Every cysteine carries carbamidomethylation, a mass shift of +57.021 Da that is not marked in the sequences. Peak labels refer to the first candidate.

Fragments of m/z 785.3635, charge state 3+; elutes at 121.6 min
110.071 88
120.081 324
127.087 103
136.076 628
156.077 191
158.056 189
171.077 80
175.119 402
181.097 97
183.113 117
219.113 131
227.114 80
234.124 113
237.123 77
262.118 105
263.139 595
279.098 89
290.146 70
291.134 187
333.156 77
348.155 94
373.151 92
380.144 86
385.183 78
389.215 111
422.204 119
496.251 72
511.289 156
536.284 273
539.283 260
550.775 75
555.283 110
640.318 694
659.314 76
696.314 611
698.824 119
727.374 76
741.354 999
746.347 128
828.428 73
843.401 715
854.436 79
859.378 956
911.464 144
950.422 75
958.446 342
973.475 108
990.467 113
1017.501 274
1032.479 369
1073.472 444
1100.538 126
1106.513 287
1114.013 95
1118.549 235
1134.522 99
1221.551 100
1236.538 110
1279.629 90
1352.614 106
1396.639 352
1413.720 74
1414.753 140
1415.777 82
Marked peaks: y1 +R 175.119, y2 +D 290.146, y3 +V 389.215, y4 +F 536.284, y5 +C 696.314, y6 +Y 859.378, y7 +V 958.446, y8 +D 1073.472, y9 +Y 1236.538, y17++ 1032.479, y18++ +Y 1114.013, b2 +(+26.02)-TY 291.134, b3 +G 348.155, b9 1017.501, b10 +T 1118.549, b12 +YD 1396.639, b12++ 698.824, b10-H2O 1100.538, b10-H2O++ 550.775, a2 263.139, internal YD 279.098, internal TYD 380.144, Imm-F 120.081, Imm-Y 136.076
Shortlist:
  (+26.02)-TYGVRPSTETYDVYCFVDR (0.50)
  none of these (0.50)

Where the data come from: Source species: Homo sapiens. The sample: material: intervertebral disc; extract: 4M guanidine hydrochloride extract, tryptic peptides; fraction: high pH reversed-phase fraction 2. enzyme=trypsin. Measured on Orbitrap Fusion Lumos (HCD).